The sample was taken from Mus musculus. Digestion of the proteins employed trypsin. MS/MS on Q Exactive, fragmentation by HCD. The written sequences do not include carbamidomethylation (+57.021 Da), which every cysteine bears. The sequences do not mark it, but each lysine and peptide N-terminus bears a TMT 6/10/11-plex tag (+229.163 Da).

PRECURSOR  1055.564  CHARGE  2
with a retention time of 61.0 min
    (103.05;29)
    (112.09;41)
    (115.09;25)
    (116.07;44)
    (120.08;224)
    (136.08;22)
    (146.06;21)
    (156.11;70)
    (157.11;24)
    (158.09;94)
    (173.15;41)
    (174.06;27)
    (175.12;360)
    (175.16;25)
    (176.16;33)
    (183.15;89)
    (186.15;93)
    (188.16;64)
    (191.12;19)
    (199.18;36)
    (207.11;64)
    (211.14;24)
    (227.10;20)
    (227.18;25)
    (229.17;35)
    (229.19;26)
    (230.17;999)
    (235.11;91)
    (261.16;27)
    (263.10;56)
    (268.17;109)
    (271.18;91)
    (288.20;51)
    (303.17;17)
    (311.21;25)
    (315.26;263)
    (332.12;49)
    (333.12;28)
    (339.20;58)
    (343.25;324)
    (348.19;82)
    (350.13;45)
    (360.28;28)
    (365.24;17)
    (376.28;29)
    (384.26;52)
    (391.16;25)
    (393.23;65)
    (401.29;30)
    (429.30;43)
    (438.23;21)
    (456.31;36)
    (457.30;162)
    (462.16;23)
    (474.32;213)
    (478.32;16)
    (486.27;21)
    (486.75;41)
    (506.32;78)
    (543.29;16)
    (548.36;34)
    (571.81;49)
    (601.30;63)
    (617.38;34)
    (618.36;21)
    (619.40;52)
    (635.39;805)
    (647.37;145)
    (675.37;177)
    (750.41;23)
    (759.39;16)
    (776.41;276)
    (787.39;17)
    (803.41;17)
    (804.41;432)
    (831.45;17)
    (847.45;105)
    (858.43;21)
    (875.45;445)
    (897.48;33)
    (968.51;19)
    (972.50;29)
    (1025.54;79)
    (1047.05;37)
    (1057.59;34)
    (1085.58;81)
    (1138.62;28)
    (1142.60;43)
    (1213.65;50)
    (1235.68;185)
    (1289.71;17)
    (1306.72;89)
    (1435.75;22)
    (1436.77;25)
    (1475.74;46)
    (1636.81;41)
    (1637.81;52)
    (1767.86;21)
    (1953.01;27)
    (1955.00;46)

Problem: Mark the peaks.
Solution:
  112.09 R-NH3 immonium
  120.08 F immonium
  157.11 y1-H2O
  158.09 y1-NH3
  175.12 y1
  183.15 internal PL-CO
  199.18 internal LL-CO
  207.11 internal SF-CO
  211.14 internal PL
  227.18 internal LL
  230.17 intact tag
  235.11 internal SF
  261.16 internal FL
  263.10 internal FD
  268.17 internal PLG
  271.18 y2-NH3
  288.20 y2
  315.26 a1
  332.12 internal FDS-H2O
  333.12 internal NW[Dioxidation]
  339.20 internal APLG
  343.25 b1
  348.19 internal SFL
  350.13 internal FDS
  384.26 y3-NH3
  391.16 internal GAFD
  401.29 y3
  429.30 a2
  457.30 b2
  462.16 internal NW[Dioxidation]E
  486.27 internal PLGAF
  548.36 y4
  601.30 internal PLGAFD
  617.38 y5-H2O
  618.36 y5-NH3
  635.39 y5
  647.37 a3
  675.37 b3
  750.41 y6
  776.41 a4
  787.39 b4-NH3
  804.41 b4
  847.45 a5
  858.43 b5-NH3
  875.45 b5
  897.48 y7
  968.51 y8
  972.50 b6
  1025.54 y9
  1047.05 precursor-NH3++
  1057.59 a7
  1085.58 b7
  1138.62 y10
  1142.60 b8
  1213.65 b9
  1235.68 y11
  1306.72 y12
  1435.75 y13
  1436.77 y13 isotope
  1475.74 b11
  1636.81 y14-NH3
  1637.81 y14-NH3 isotope
  1767.86 y15

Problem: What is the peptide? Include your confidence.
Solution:
1. LNW[Dioxidation]EAPLGAFDSFLLR (prob. 90%)

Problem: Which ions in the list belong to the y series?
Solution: y1, y2, y3, y4, y5, y6, y7, y8, y9, y10, y11, y12, y13 and y15.

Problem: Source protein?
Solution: Tenascin XB (Tnxb, A0A5F8MPH8), residues 3785 to 3800 (shared; other genes: 1).